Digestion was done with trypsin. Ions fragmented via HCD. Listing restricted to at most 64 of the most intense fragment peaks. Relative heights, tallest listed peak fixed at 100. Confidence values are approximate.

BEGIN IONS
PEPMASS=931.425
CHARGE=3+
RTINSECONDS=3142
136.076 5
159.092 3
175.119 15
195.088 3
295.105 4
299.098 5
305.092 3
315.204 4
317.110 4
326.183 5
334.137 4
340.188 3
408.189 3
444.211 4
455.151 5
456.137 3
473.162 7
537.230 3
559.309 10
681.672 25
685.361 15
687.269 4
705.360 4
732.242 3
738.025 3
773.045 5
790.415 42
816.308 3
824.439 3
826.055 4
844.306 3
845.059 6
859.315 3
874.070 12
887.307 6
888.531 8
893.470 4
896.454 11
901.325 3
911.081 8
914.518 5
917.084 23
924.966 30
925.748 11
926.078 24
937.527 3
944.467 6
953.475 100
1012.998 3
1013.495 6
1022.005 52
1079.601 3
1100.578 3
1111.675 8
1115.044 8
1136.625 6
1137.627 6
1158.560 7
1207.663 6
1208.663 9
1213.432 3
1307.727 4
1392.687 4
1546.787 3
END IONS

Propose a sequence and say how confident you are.
[Carbamyl]-ESGC[Carbamidomethyl]SWHGGPDGLYEYLRPSGTPAR
Match confidence: firm

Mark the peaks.
953.475: y18^2+
1022.005: y19^2+
790.415: y14^2+
924.966: y17^2+
926.078: parent-NH3^3+ isotope
685.361: y7
175.119: y1
874.070: y24^3+
896.454: y16^2+
925.748: parent-NH3^3+
559.309: y10^2+
1115.044: y20^2+
1158.560: y21^2+
887.307: b7
1013.495: y19-NH3^2+
845.059: y23^3+
944.467: y18-H2O^2+
299.098: b3-H2O
136.076: Y immonium
326.183: y3-NH3
1392.687: y12-NH3
317.110: b3
826.055: y22^3+
705.360: y12^2+
1012.998: y19-H2O^2+
159.092: W immonium
1213.432: b11
937.527: y9-NH3
824.439: y8-NH3
732.242: b6-H2O
195.088: int. HG
859.315: a7
305.092: int. SGC[Carbamidomethyl]
1100.578: y10-NH3